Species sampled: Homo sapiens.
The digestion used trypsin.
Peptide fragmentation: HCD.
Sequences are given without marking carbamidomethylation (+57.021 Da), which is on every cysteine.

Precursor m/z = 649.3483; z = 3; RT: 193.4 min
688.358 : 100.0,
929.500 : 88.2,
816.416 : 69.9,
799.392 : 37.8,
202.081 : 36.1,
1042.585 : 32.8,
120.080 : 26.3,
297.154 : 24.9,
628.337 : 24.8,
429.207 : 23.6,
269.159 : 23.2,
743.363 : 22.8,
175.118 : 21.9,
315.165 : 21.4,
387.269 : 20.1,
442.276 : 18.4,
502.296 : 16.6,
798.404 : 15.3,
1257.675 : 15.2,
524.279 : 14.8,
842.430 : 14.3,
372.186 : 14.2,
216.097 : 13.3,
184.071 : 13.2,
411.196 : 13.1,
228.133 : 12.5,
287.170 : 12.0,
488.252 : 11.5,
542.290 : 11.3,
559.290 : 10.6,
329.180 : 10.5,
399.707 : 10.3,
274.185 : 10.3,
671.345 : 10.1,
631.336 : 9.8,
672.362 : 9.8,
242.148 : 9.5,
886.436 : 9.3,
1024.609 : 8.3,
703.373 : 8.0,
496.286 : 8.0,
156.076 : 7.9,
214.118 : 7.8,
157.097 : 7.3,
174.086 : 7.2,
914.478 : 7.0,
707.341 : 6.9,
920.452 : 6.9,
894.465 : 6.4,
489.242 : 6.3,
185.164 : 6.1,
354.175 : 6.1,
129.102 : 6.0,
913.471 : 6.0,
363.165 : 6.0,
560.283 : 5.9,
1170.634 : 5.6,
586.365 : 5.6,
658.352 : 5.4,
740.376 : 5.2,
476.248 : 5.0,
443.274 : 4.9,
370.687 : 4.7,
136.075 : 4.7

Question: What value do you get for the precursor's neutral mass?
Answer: The value is 1945.023 Da, the product of (m/z − 1.00728) and 3.

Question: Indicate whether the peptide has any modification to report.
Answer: Yep: carbamylation on the N-terminus.

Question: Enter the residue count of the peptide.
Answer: 18 residues.

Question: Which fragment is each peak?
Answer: [(175.12, "y1"), (274.19, "y2"), (387.27, "y3"), (502.30, "y4"), (631.34, "y5"), (688.36, "y6"), (816.42, "y7"), (929.50, "y8"), (1042.59, "y9"), (1170.63, "y10"), (1257.68, "y11"), (202.08, "b2"), (315.17, "b3"), (372.19, "b4"), (429.21, "b5"), (542.29, "b6"), (798.40, "y7-H2O"), (799.39, "y7-NH3"), (399.71, "y7-H2O++"), (184.07, "b2-H2O"), (297.15, "b3-H2O"), (354.18, "b4-H2O"), (411.20, "b5-H2O"), (524.28, "b6-H2O"), (671.35, "b7-H2O"), (886.44, "b9-H2O"), (174.09, "a2"), (287.17, "a3"), (216.10, "int. SQ"), (228.13, "int. LGG"), (242.15, "int. QI"), (329.18, "int. SQI"), (363.17, "int. FSQ"), (476.25, "int. LFSQ"), (120.08, "immonium F")]

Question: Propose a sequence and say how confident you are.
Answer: (carb)-GTLGGLFSQILQGEDIVR
Confidence: very high

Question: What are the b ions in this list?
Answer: b2, b3, b4, b5 and b6.